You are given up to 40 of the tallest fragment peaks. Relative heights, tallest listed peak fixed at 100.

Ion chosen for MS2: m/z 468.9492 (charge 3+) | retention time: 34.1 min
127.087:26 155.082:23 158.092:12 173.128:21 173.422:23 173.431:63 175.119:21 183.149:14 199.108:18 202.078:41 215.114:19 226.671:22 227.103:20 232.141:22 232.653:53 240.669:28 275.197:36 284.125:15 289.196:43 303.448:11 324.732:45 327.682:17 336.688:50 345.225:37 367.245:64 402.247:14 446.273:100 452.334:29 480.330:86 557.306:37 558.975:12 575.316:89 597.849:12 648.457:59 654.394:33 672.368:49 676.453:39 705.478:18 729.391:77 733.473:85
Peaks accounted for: 175.119 is y1 | 232.141 is y2 | 345.225 is y3 | 446.273 is y4 | 575.316 is y5 | 672.368 is y6 | 336.688 is y6++ | 729.391 is y7 | 597.849 is y11++ | 654.394 is y12++ | 367.245 is b3 | 480.330 is b4 | 240.669 is b4++ | 289.196 is b5++ | 676.453 is b6 | 733.473 is b7 | 158.092 is y1-NH3 | 215.114 is y2-NH3 | 557.306 is y5-H2O | 327.682 is y6-H2O++ | 183.149 is a2 | 452.334 is a4 | 648.457 is a6 | 705.478 is a7 | 127.087 is int. GP-CO | 155.082 is int. GP | 199.108 is int. PE-CO | 227.103 is int. PE | 284.125 is int. GPE
Top hit: PIRIPVGPETLGR (prob. 0.99)
Mods: none | Molecular formula: C63H109N19O17 | Calculated mass: 1403.8249 Da | Precursor mass error: +0.6 ppm | Bonds covered: 12 of 12 | Observed mass: 1403.826 Da | Cleavage: one end was not made by the enzyme | Order taken from the database: none

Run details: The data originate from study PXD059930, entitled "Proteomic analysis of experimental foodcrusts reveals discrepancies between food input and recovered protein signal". Foodcrust extracted in 6 M GuHCl, reduced/alkylated (TCEP/CAA), SP3 bead clean-up, trypsin digestion, C18 ZipTip desalting; nanoLC C18 on Orbitrap Fusion, positive mode DDA top12, HCD. For digestion, trypsin was used. Spectra from Orbitrap Fusion, fragmentation method HCD.